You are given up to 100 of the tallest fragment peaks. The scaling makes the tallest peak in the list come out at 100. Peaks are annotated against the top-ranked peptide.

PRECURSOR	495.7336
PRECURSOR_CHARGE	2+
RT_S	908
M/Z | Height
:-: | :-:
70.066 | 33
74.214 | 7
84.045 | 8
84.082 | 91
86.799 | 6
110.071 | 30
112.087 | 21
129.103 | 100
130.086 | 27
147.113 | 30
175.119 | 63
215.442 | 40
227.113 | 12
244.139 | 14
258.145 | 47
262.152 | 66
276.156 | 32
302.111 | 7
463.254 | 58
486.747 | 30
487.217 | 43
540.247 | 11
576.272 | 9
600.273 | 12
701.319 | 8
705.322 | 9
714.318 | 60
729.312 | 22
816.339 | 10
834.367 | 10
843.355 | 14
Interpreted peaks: {"175.12": "y(1)+", "262.15": "y(2)+", "576.27": "y(5)+", "705.32": "y(6)+", "834.37": "y(7)+", "600.27": "b(5)+", "729.31": "b(6)+", "816.34": "b(7)+", "244.14": "y(2)-H2O+", "701.32": "a(6)+", "487.22": "precursor-NH3++", "84.05": "immonium E-H2O", "112.09": "immonium R-NH3"}
Possible identities:
* REEGQESR (confidence 99%)
Modifications: none
Elemental formula: C37H63N15O17
Mass error: +0.0 ppm
Cleavages seen: 6 of 7
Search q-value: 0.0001
From protein: RNA binding motif protein 6 (Rbm6, S4R1W5)
Position in protein: 604-611
Protein's organism: Mus musculus
Neutral mass: 989.453 Da
Residues the ladder does not order: G4-Q5

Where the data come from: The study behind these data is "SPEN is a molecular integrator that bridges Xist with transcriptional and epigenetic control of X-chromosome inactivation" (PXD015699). The sample comes from Mus musculus. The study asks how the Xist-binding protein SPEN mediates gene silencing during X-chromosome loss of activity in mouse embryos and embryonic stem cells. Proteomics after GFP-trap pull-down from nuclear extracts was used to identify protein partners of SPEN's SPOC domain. The sample: material: nuclear extract; extract: GFP-trap immunoprecipitate. Protease used: trypsin. The spectra come from Q Exactive HF-X, and fragmentation was by HCD.